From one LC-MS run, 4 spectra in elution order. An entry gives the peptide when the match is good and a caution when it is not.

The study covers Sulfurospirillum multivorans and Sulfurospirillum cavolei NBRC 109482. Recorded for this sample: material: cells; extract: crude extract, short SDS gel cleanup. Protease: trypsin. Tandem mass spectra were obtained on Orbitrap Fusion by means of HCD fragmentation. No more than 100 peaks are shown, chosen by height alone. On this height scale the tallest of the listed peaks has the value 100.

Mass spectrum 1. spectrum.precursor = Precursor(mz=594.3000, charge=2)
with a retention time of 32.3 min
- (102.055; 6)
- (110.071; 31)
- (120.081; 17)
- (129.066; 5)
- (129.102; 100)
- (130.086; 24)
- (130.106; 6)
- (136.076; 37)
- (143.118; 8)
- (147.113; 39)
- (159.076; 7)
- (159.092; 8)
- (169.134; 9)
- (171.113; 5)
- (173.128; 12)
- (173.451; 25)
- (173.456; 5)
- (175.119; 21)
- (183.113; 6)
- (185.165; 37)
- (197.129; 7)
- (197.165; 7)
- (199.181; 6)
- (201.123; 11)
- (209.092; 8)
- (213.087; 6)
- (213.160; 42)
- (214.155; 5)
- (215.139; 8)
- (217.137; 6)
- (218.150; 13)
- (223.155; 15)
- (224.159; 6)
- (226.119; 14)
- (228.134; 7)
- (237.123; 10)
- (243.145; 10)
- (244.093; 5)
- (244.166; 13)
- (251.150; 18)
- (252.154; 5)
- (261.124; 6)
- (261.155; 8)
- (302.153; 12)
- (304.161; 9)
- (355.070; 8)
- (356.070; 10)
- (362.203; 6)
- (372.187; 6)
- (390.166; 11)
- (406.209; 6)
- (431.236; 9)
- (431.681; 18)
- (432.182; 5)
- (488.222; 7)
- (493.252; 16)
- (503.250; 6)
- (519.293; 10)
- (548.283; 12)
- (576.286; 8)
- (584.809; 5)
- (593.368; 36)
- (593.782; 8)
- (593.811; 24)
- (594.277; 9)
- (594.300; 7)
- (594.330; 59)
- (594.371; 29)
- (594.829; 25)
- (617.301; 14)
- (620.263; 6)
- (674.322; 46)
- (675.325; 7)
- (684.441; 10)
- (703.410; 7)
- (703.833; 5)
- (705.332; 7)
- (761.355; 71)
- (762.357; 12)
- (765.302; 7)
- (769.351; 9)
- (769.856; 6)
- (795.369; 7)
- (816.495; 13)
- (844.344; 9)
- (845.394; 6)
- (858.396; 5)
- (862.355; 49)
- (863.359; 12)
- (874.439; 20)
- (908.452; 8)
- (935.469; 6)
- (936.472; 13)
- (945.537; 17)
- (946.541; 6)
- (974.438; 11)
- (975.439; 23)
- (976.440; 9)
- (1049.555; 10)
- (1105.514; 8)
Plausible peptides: no confident match

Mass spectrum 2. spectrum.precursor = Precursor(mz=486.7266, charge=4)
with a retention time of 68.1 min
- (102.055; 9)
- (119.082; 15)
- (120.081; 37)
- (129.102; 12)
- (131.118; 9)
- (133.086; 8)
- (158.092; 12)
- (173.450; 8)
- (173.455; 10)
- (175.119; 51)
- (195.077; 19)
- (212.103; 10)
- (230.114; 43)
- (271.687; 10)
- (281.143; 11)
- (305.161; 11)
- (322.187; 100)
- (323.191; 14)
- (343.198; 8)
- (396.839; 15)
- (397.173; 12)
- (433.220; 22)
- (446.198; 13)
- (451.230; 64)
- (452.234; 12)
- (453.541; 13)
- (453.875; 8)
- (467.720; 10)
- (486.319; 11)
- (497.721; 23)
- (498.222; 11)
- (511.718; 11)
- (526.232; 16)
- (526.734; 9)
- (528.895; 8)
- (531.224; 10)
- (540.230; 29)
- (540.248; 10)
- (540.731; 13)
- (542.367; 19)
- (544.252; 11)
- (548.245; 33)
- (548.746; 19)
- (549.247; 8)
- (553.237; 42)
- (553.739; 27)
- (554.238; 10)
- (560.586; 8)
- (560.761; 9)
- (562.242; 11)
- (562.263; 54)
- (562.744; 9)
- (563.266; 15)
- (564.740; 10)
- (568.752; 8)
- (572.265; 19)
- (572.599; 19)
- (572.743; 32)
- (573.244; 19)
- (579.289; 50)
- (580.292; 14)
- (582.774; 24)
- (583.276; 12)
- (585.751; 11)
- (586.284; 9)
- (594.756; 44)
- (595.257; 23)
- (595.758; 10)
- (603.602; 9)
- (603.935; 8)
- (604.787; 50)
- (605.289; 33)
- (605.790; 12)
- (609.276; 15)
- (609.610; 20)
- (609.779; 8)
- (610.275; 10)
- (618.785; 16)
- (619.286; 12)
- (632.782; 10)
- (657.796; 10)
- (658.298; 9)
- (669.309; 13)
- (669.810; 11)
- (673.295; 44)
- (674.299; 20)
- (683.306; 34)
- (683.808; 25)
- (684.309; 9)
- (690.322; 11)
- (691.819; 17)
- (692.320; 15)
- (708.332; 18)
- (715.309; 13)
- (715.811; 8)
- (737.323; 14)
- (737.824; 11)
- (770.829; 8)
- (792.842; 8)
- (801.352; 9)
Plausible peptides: no reliable match

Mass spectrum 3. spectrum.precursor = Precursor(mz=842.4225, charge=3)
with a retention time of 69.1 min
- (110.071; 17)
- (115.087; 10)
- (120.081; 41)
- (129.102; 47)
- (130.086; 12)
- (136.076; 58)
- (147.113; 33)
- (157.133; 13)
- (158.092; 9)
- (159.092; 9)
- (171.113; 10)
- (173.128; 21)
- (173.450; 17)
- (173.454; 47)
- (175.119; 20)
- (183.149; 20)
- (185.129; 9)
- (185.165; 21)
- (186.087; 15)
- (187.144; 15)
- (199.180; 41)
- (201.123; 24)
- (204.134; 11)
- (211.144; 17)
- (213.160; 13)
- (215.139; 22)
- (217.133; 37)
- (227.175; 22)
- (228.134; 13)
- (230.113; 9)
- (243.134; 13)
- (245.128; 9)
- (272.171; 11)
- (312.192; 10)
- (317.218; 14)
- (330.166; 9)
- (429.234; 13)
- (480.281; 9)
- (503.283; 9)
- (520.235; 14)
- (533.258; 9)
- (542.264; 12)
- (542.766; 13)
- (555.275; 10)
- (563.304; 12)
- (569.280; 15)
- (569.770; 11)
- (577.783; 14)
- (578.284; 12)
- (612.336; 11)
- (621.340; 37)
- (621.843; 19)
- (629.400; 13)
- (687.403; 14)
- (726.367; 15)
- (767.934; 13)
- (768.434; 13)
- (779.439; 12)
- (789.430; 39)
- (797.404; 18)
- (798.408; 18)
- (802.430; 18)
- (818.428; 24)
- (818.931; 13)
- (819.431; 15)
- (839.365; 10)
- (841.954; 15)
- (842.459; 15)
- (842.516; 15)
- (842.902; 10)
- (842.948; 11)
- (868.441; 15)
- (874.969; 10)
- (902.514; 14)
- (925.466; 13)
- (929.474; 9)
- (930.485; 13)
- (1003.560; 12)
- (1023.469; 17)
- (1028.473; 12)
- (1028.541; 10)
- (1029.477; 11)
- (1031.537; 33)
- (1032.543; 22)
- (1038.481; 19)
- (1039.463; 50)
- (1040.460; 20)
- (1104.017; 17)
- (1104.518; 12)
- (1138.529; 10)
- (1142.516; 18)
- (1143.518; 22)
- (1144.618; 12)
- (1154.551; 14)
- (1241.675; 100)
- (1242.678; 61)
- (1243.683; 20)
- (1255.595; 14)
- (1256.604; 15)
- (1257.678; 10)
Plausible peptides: {"QYIEHNAINAILNC[+57.0215]AAYTTVDK with an M+3 precursor": "fairly confident"}
Matched intensity: 23% | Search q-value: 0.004 | Taxon: Sulfurospirillum multivorans | Order not fixed by the main ion series: Q1-N9, T18-D21
Peak labels: immonium Y at 136.076; y1-H2O at 129.102; y1 at 147.113; y10 13C at 1143.518; y10 at 1142.516; y7 at 797.404; y7 13C at 798.408; immonium H at 110.071; y6 at 726.367; y11 13C at 1256.604; y8 at 868.441; b10 at 1154.551; y11 at 1255.595; b10^2+ at 577.783; b9^2+ 13C at 542.766; b9^2+ at 542.264; b10^2+ 13C at 578.284; y5 at 563.304; y1-NH3 at 130.086; y9 at 1028.473; y9 13C at 1029.477; b7-NH3 at 839.365; b9-H2O^2+ at 533.258

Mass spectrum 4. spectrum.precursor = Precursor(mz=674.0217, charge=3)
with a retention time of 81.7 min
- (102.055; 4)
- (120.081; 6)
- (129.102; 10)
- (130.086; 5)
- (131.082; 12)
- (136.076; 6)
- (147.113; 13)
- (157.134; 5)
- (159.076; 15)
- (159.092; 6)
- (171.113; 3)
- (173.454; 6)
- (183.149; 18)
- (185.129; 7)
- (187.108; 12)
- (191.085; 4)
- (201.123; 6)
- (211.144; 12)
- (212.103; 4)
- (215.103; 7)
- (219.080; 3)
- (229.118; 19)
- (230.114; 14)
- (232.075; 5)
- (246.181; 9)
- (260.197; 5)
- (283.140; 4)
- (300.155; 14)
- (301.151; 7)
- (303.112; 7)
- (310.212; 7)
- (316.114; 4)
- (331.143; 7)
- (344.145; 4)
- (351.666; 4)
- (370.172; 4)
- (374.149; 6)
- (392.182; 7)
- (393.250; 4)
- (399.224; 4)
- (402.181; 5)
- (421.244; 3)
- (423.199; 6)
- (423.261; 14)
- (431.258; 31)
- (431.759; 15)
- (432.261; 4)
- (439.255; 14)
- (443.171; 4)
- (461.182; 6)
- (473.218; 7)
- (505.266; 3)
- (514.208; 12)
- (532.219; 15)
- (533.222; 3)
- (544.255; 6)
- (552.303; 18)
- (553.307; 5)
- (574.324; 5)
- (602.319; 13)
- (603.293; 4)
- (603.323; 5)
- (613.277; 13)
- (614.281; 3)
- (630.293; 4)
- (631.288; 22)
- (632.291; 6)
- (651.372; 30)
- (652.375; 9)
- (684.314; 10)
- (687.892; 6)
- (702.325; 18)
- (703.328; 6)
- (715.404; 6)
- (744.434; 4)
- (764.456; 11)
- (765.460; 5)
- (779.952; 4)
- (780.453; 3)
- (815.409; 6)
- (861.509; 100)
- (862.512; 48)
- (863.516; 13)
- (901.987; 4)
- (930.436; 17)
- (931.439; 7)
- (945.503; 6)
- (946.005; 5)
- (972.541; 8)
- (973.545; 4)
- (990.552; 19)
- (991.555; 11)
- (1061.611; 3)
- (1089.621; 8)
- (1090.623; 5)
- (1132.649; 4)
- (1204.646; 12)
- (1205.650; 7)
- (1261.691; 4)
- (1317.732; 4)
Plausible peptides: {"SAAAC[+57.0215]AVALDVEPIVEYLK with an M+1 precursor": "confident"}
Matched intensity: 87% | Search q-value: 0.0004 | Taxon: Sulfurospirillum multivorans | Order not fixed by the main ion series: S1-A2
Peak labels: y7 at 861.509; y7 13C at 862.512; y7^2+ at 431.258; y5 at 651.372; b7 at 631.288; y8 at 990.552; internal LD at 229.118; internal PI-CO at 183.149; y4 at 552.303; b8 at 702.325; b10 at 930.436; y7^2+ 13C at 431.759; b2 at 159.076; b6 at 532.219; internal VEPI at 439.255; internal ALD at 300.155; y3 at 423.261; b3 at 230.114; internal PIVEY at 602.319; b7-H2O at 613.277; y1 at 147.113; y7 13C2 at 863.516; internal DV-CO at 187.108; y10 at 1204.646; a2 at 131.082; b6-H2O at 514.208; internal PI at 211.144; y6 at 764.456; y8 13C at 991.555; y1-H2O at 129.102; b8-H2O at 684.314; y5 13C at 652.375; y8-H2O at 972.541; y9 at 1089.621; internal AAC[+57.0215] at 303.112; y10 13C at 1205.650; b10 13C at 931.439; internal PIV at 310.212; internal AL at 185.129; internal DV at 215.103; b4 at 301.151; internal VEY at 392.182; internal C[+57.0215]AV at 331.143; b7 13C at 632.291; immonium Y at 136.076; b8 13C at 703.328; internal AAAC[+57.0215] at 374.149; b5 at 461.182; b9 at 815.409; internal PIVEYL at 715.404; internal LD-CO at 201.123; internal AC[+57.0215]AV at 402.181; internal AC[+57.0215] at 232.075; y1-NH3 at 130.086; y2 at 260.197; internal AL-CO at 157.134; internal PIVEY 13C at 603.323; y6 13C at 765.460; y9 13C at 1090.623; y4 13C at 553.307; b4-H2O at 283.140; b5-H2O at 443.171; y7^2+ 13C2 at 432.261; internal VALD at 399.224; internal DVE at 344.145; a7 at 603.293; y11 at 1317.732; y8-H2O 13C at 973.545; immonium E at 102.055; b3-H2O at 212.103; internal AV at 171.113; b6 13C at 533.222; b7-H2O 13C at 614.281; internal IVEY at 505.266